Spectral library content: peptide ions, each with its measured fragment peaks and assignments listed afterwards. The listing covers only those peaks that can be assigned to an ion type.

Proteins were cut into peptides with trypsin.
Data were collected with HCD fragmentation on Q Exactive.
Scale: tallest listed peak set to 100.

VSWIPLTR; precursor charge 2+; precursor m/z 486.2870
1) 70.066 | 26 = Imm-P
2) 72.082 | 100 = Imm-V
3) 74.061 | 6 = Imm-T
4) 86.097 | 78 = Imm-L/I
5) 159.092 | 56 = Imm-W
6) 159.112 | 19 = a2+
7) 169.097 | 4 = b2-H2O+
8) 175.119 | 19 = y1+
9) 187.108 | 15 = b2+
10) 243.656 | 8 = y4++
11) 246.125 | 4 = int. SW-CO
12) 272.175 | 25 = int. WI-CO
13) 274.119 | 14 = int. SW
14) 300.169 | 5 = int. WI
15) 355.176 | 33 = b3-H2O+
16) 373.188 | 9 = b3+
17) 469.281 | 4 = y4-NH3+
18) 599.388 | 22 = y5+
19) 785.466 | 22 = y6+
20) 872.501 | 11 = y7+
ID confidence: 0.98